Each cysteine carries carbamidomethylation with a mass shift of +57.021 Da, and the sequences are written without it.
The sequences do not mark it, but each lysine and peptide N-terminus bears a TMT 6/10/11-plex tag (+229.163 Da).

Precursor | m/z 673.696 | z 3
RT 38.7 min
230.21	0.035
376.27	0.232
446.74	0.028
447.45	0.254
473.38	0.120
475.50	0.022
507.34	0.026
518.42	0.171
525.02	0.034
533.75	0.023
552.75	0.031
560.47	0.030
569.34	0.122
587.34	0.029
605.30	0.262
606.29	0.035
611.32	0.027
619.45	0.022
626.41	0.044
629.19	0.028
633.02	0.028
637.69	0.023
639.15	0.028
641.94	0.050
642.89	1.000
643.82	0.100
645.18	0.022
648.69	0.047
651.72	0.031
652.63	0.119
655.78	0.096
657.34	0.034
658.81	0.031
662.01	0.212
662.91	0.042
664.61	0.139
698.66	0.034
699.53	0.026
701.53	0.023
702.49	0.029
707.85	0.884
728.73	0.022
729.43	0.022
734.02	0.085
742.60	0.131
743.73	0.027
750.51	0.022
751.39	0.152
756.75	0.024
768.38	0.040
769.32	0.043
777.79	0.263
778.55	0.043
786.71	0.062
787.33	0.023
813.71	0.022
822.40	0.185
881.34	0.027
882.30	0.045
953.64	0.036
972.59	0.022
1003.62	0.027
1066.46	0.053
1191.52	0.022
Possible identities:
1. GIYGNFGQANYSAAK (99%)
Modified residues: only the fixed ones
Elemental formula: C86[13C]8H141N21[15N]2O26
Calculated mass: 2018.0627 Da
Explained intensity: 67%
Bonds covered: 10 of 14
Neutral mass: 2018.066 Da
Residues the ladder does not order: G1-Y3, G4-N5, G7-Q8
What each peak is: y10++ (642.89), b11++ (707.85), b13-H2O++ (777.79), y4+ (605.30), y2+ (447.45), y1+ (376.27), b14++ (822.40), y3+ (518.42), b12++ or y5-NH3+ (751.39), b12-H2O++ (742.60), b9++ (569.34), b8+ (1066.46), y6+ (882.30), b10++ (626.41), y5+ (768.38), y7+ (953.64), y4+ isotope (606.29), y4-H2O+ (587.34), b6+ (881.34), b8++ (533.75), y12++ (728.73)

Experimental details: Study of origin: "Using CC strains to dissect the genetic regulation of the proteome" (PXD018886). The sample material stems from Mus musculus. The sample: material: liver; strain: Collaborative Cross inbred strains (mixed); mixed: 10 Collaborative Cross mice of both sexes plus pooled reference channel. Digestion enzyme: trypsin. Instrument and fragmentation method: Orbitrap Fusion Lumos, CID. Fragment tolerance: 0.5 m/z.